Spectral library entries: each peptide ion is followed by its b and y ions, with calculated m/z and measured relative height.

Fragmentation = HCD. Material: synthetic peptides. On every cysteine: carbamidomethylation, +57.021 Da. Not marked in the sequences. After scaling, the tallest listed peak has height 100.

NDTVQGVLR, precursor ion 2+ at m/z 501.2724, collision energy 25
175.1190	8	y1
230.0771	46	b2
286.6794	4	y5++
288.2030	14	y2
331.1248	22	b3
336.2136	5	y6++
386.7374	3	y7++
387.2714	3	y3
430.1932	6	b4
444.2929	52	y4
558.2518	2	b5
572.3515	100	y5
615.2733	1	b6
671.4199	59	y6
714.3417	1	b7
772.4676	67	y7
887.4945	9	y8

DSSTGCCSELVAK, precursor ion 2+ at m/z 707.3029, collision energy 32
147.1128	21	y1
203.0663	23	b2
218.1499	60	y2
290.0983	2	b3
317.2183	27	y3
430.3024	18	y4
448.1674	2	b5
483.7228	19	y8++
512.2335	7	y9++
559.3450	10	y5
562.7574	12	y10++
606.2734	2	y11++
646.3770	28	y6
806.4077	48	y7
966.4383	38	y8
984.3033	3	b9
1023.4598	100	y9
1097.3875	1	b10
1124.5074	29	y10
1211.5394	13	y11

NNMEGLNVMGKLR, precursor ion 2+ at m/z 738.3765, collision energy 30
175.1190	19	y1
229.0931	84	b2
288.2030	12	y2
360.1336	35	b3
473.3195	22	y4
489.1762	9	b4
494.2920	8	y9++
546.1977	5	b5
558.8134	6	y10++
604.3599	31	y5
624.3336	25	y11++
681.3550	10	y12++
703.4283	19	y6
817.4713	60	y7
930.5554	20	y8
987.5768	100	y9
1116.6194	78	y10
1247.6599	37	y11

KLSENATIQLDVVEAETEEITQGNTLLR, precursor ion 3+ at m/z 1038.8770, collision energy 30
175.1190	53	y1
288.2030	27	y2
401.2871	16	y3
493.2693	11	b9++
502.3347	18	y4
607.3248	40	b11++
616.3777	16	y5
643.3409	20	b6
656.8590	15	b12++
673.3992	86	y6
744.3887	19	b7
801.4577	49	y7
857.4727	44	b8
902.5054	100	y8
985.5313	25	b9
1015.5895	38	y9
1098.6154	10	b10
1144.6321	49	y10
1213.6423	34	b11
1273.6747	30	y11
1312.7107	27	b12
1374.7223	28	y12
1411.7792	17	b13
1503.7649	12	y13
1574.8020	9	y14

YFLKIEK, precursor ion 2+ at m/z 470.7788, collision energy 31
147.1128	18	y1
276.1554	14	y2
311.1390	34	b2
315.7129	3	y5++
389.2395	51	y3
389.2471	51	y6++
424.2231	4	b3
517.3344	29	y4
552.3181	2	b4
630.4185	100	y5
665.4021	5	b5
777.4869	53	y6
794.4447	7	b6

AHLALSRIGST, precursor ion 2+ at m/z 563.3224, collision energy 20
120.0655	1	y1
207.0975	3	y2
209.1033	100	b2
264.1190	2	y3
322.1874	64	b3
375.2245	2	b7++
377.2031	7	y4
393.2245	24	b4
431.7665	12	b8++
459.2744	1	y9++
460.2773	6	b9++
503.7932	23	b10++
506.3085	19	b5
527.8038	21	y10++
533.3042	8	y5
593.3406	5	b6
620.3362	24	y6
733.4203	20	y7
749.4417	7	b7
804.4574	48	y8
862.5258	4	b8
917.5414	61	y9
919.5472	2	b9
1006.5792	1	b10

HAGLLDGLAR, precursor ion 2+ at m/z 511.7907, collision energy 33
175.1190	15	y1
209.1033	100	b2
246.1561	2	y2
266.1248	9	b3
304.1635	1	b6++
359.2401	1	y3
379.2088	11	b4
416.2616	47	y4
492.2929	4	b5
531.2885	11	y5
607.3198	8	b6
644.3726	21	y6
664.3413	3	b7
757.4567	9	y7
777.4254	2	b8
814.4781	98	y8
848.4625	2	b9
885.5153	65	y9